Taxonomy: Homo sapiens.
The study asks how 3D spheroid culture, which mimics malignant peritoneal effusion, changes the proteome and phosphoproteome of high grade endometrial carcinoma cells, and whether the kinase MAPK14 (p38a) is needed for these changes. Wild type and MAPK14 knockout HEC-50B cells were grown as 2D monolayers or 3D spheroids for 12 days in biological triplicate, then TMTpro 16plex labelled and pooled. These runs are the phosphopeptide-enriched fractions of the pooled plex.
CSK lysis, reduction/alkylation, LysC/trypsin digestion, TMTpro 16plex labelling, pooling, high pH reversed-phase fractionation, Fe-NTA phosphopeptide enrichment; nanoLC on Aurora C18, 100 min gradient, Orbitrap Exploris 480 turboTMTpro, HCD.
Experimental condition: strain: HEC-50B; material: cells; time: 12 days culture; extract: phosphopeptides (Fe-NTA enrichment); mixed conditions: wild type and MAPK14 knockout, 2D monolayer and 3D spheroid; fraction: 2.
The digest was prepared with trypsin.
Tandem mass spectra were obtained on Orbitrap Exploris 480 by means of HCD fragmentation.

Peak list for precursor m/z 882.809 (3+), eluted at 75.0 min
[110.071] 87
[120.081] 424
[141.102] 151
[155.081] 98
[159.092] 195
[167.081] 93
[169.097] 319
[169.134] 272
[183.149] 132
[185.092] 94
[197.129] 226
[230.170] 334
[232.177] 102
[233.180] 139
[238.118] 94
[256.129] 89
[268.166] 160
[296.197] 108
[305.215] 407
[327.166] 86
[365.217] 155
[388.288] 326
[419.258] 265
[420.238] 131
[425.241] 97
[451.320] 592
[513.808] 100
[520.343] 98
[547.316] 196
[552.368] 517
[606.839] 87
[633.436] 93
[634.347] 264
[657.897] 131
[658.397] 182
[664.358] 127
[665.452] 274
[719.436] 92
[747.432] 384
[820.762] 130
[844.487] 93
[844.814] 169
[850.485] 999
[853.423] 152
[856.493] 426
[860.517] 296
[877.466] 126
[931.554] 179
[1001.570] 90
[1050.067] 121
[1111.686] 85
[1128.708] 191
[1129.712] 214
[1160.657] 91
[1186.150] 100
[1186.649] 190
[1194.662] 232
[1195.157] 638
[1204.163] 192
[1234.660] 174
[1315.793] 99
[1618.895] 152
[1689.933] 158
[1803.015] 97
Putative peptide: [+304.2071]-NQSLLASSEWPELRLS[+79.9663]K[+304.2071]
Certainty: confident
Modifications: a TMTpro tag on the N-terminus, phosphorylation on S16 and a TMTpro tag on K17; Molecular formula: C102[13C]14H191N26[15N]4O37P; Calculated mass: 2645.4075 Da; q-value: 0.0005; Source protein: Protein mono-ADP-ribosyltransferase PARP4 (PARP4, Q9UKK3); Position in protein: 1221-1237; Order not shown by the fragments: S7-E9, W10-S16
Fragment assignments: y1 = 451.320, intact tag = 305.215, b4 = 747.432, b5 = 860.517, b1 = 419.258, b3 = 634.347, y7-98 M+1 = 1129.712, b2 = 547.316, Imm-W = 159.092, y7-98 = 1128.708, y8-98(2+) M+1 = 658.397, b6 = 931.554, b9 = 1234.660, y8-98(2+) = 657.897, y2-98 = 520.343, a4 = 719.436